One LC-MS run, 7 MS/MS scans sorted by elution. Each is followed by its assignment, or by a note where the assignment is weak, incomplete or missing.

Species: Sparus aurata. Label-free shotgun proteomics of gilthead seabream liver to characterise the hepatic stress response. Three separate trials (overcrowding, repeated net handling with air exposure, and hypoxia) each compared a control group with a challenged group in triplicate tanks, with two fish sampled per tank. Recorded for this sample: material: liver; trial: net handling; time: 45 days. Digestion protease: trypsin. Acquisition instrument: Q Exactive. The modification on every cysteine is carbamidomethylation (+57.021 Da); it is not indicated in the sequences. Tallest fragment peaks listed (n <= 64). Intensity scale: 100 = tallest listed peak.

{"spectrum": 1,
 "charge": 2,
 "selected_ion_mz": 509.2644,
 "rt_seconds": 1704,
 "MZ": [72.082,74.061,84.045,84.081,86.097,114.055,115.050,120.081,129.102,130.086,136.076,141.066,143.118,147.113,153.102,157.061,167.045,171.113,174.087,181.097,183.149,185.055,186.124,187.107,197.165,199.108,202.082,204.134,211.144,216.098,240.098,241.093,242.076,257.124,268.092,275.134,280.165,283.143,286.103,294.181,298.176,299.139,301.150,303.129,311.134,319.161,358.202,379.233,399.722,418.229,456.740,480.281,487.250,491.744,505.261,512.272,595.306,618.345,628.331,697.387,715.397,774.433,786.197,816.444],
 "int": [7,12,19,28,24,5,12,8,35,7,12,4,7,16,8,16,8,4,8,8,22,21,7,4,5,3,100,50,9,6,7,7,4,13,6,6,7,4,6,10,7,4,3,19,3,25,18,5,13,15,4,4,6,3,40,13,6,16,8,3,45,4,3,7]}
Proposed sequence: SNTPISVDGK
Confidence: 99%
PTMs: none
Chemical formula: C42H72N12O17
Error: +0.4 ppm
Cleavages seen: 8 of 9
From protein: Glucose-6-phosphate isomerase (GPI, A0A671TJT3)
Measured neutral mass: 1016.514 Da
Annotation: 147.11 y1; 204.13 y2; 319.16 y3; 418.23 y4; 505.26 y5; 618.35 y6; 715.40 y7; 358.20 y7^2; 816.44 y8; 202.08 b2; 303.13 b3; 129.10 y1-18; 130.09 y1-17; 186.12 y2-18; 187.11 y2-17; 301.15 y3-18; 487.25 y5-18; 697.39 y7-18; 399.72 y8-18^2; 456.74 y9-18^2; 185.06 b2-17; 286.10 b3-17; 174.09 a2; 275.13 a3; 171.11 int. TP-28; 181.10 int. TP-18; 183.15 int. PI-28; 199.11 int. TP; 211.14 int. PI; 216.10 int. NT; 280.17 int. PIS-18; 298.18 int. PIS; 512.27 int. PISVD; 72.08 Imm-V; 74.06 Imm-T; 84.08 Imm-K-17; 86.10 Imm-L/I

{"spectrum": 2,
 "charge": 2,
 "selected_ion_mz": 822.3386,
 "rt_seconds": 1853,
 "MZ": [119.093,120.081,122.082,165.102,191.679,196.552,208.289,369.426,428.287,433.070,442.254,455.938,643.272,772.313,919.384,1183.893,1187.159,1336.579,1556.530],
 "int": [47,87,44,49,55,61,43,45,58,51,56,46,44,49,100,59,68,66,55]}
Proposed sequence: FCTSTQFECGNHR
Confidence: 90%
PTMs: only the fixed ones
Chemical formula: C67H98N22O23S2
Error: +0.6 ppm
Cleavages seen: 4 of 12
From protein: LDL receptor related protein 1 (LRP1, A0A671UYE3)
Measured neutral mass: 1642.663 Da
Annotation: 643.27 y5; 772.31 y6; 919.38 y7; 1336.58 y11; 120.08 Imm-F

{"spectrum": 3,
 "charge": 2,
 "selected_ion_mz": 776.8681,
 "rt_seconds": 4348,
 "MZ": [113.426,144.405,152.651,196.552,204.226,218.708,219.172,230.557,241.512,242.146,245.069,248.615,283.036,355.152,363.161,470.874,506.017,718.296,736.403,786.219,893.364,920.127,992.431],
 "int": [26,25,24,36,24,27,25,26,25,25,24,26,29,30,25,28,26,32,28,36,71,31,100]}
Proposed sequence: VGGFTVVCGDVDEAK
Confidence: 60%
Measured neutral mass: 1551.722 Da
Annotation: 893.36 y8; 992.43 b10

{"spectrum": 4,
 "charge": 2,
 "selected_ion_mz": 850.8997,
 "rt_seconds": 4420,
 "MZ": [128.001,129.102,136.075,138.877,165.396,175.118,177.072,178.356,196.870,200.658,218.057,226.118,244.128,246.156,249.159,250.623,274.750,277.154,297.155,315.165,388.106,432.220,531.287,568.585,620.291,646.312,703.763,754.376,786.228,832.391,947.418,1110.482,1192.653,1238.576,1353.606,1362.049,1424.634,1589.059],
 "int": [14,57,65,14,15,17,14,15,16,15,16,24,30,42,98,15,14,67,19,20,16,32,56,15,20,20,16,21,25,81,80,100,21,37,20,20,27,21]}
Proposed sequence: YLADKYDWDVGEAR
Confidence: 99%
PTMs: none
Chemical formula: C77H109N19O25
Error: +0.4 ppm
Cleavages seen: 11 of 13
From protein: Elongation factor 2 (EEF2, A0A671UK57)
Measured neutral mass: 1699.785 Da
Annotation: 175.12 y1; 246.16 y2; 432.22 y4; 531.29 y5; 646.31 y6; 832.39 y7; 947.42 y8; 1110.48 y9; 1238.58 y10; 1353.61 y11; 1424.63 y12; 277.15 b2; 754.38 b6; 249.16 a2; 244.13 int. DK; 315.17 int. ADK; 136.08 Imm-Y

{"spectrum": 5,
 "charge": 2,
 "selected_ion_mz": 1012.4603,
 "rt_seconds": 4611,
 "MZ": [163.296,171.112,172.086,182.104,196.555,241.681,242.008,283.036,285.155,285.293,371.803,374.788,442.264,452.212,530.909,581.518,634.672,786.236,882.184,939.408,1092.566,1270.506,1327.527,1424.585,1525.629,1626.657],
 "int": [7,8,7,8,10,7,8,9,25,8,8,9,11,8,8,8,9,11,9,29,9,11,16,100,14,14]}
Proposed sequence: GLNLTTPGESDGFCANSQR
Confidence: 90%
PTMs: only the fixed ones
Chemical formula: C82H130N26O32S
Error: -0.2 ppm
Cleavages seen: 7 of 18
From protein: Coronin (CORO7, A0A671Y994)
Measured neutral mass: 2022.906 Da
Annotation: 939.41 y8; 1270.51 y11; 1327.53 y12; 1424.59 y13; 1525.63 y14; 171.11 b2; 285.16 b3; 442.26 int. LNLT

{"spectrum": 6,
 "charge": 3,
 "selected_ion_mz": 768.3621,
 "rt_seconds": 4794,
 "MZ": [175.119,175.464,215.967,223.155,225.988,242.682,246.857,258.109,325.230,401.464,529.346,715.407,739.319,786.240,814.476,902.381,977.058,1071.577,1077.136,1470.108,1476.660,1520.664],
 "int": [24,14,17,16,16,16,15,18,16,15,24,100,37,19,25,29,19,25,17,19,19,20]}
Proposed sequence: HIDCAAAYSNEQEVGEALAVR
Confidence: 90%
PTMs: only the fixed ones
Chemical formula: C96H151N29O35S
Error: -0.1 ppm
Cleavages seen: 7 of 20
From protein: alcohol dehydrogenase (NADP(+)) (akr1a1a, A0A671VS04)
Measured neutral mass: 2302.064 Da
Annotation: 175.12 y1; 529.35 y5; 715.41 y7; 814.48 y8; 1071.58 y10; 739.32 b7; 902.38 b8; 223.16 a2; 258.11 int. EQ

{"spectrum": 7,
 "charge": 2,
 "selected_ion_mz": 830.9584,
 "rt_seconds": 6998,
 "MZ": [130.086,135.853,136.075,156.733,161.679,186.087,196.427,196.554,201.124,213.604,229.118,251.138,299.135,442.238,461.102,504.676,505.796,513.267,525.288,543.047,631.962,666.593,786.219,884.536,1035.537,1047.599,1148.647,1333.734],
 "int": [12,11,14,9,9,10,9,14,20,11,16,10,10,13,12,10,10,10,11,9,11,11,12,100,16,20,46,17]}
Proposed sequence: EVVNATYPVAIVMVR
Confidence: 90%
PTMs: none
Chemical formula: C75H125N19O21S
Error: +0.3 ppm
Cleavages seen: 5 of 14
From protein: Deoxyribose-phosphate aldolase (DERA, A0A671TPJ9)
Measured neutral mass: 1659.902 Da
Annotation: 884.54 y8; 1047.60 y9; 1148.65 y10; 1333.73 y12; 229.12 b2; 513.27 b5; 201.12 a2; 186.09 int. NA; 136.08 Imm-Y